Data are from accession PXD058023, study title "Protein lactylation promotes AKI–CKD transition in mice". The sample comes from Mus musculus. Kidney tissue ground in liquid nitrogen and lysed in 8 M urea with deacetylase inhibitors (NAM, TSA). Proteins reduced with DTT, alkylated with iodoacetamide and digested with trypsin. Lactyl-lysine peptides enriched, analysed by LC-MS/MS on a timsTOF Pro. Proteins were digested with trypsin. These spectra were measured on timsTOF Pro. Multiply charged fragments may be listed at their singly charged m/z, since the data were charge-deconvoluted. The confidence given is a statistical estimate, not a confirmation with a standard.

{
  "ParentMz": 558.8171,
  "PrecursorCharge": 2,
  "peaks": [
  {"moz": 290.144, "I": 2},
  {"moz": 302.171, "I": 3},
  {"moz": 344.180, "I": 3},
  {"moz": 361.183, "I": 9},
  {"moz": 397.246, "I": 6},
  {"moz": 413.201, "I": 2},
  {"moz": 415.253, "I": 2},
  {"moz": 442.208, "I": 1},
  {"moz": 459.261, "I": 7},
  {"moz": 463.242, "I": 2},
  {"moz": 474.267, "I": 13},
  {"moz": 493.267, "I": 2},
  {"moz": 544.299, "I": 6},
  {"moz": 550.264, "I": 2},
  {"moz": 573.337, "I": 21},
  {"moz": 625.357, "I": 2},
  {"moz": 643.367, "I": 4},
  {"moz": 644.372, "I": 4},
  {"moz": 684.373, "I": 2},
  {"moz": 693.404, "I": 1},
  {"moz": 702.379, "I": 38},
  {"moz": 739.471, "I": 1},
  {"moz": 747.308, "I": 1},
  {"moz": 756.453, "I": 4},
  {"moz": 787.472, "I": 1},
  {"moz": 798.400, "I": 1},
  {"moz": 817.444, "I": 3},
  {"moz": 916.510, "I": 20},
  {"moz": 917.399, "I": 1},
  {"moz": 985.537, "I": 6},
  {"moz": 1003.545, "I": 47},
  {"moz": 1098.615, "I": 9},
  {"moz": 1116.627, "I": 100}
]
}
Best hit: ISK[hydroxyisobutyryl]EVLADR
Confidence: 90%
Modifications: hydroxyisobutyrylation on K3 | Elemental formula: C48H85N13O17 | Calculated mass: 1115.6186 Da | Mass error: +0.9 ppm | Matched intensity: 89% | Bonds covered: 7 of 8 | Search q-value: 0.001 | Protein: Heterogeneous nuclear ribonucleoprotein U (Hnrnpu, Q8VEK3) | Neutral mass: 1115.620 Da
Peak annotations: {"1116.627": "prec", "1003.545": "y8", "702.379": "y6", "573.337": "y5", "916.510": "y7", "474.267": "y4", "361.183": "y3", "397.246": "b3-H2O", "985.537": "y8-H2O", "544.299": "b4", "643.367": "b5", "756.453": "b6", "302.171": "internal-SK[hydroxyisobutyryl]", "344.180": "internal-K[hydroxyisobutyryl]E", "625.357": "b5-H2O", "415.253": "b3", "684.373": "y6-H2O", "290.144": "y2", "493.267": "y8-H2O^2"}